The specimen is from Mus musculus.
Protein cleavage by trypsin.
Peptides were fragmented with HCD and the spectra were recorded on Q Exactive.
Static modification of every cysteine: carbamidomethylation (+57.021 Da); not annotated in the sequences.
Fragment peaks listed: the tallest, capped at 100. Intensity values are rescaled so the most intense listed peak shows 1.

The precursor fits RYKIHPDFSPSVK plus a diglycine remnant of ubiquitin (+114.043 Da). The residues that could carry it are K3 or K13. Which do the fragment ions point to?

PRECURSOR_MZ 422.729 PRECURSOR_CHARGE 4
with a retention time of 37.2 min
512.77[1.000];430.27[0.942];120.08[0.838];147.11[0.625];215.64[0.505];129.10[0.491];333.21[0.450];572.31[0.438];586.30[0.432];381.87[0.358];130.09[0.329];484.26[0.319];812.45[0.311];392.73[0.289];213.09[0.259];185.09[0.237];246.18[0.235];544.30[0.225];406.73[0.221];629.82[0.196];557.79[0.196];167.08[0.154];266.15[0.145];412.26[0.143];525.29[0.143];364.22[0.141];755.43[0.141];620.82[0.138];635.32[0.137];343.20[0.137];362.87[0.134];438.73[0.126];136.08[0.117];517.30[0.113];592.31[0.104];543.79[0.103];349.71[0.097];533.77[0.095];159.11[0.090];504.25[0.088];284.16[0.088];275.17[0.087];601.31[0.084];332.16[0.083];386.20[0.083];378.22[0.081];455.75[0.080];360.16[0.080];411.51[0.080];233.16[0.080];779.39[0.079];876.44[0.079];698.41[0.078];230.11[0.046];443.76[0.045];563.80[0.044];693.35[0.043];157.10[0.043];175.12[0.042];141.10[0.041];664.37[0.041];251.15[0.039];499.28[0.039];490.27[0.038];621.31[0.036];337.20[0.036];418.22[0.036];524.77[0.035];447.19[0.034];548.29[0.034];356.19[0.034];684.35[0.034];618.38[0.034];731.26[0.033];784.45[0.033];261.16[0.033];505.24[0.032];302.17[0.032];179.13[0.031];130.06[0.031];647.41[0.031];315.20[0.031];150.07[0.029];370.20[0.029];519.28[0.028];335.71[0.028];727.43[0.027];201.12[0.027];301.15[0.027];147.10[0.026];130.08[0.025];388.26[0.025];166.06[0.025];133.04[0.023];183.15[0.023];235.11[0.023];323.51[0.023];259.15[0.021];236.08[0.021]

Putting the modification on K3 matches y1 at 147.11, y4 at 430.27 and b7++ at 512.77; putting it on K13 does not. Position of the modification: K3. Written out: RYK[GG]IHPDFSPSVK.

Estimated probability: 0.99
Matched peaks:
- 147.11: y1
- 246.18: y2
- 333.21: y3
- 430.27: y4
- 215.64: y4++
- 517.30: y5
- 259.15: y5++
- 664.37: y6
- 779.39: y7
- 876.44: y8
- 438.73: y8++
- 563.80: y10++
- 812.45: b5
- 406.73: b5++
- 512.77: b7++
- 586.30: b8++
- 629.82: b9++
- 129.10: y1-H2O
- 130.09: y1-NH3
- 315.20: y3-H2O
- 412.26: y4-H2O
- 544.30: b3-H2O
- 504.25: b7-NH3++
- 620.82: b9-H2O++
- 418.22: parent-H2O++++
- 157.10: int. SP-CO
- 167.08: int. SP-H2O
- 185.09: int. SP
- 213.09: int. PD
- 235.11: int. FS
- 251.15: int. IH
- 266.15: int. PSV-H2O
- 284.16: int. PSV
- 332.16: int. FSP
- 360.16: int. PDF
- 447.19: int. PDFS
- 120.08: Imm-F
- 136.08: Imm-Y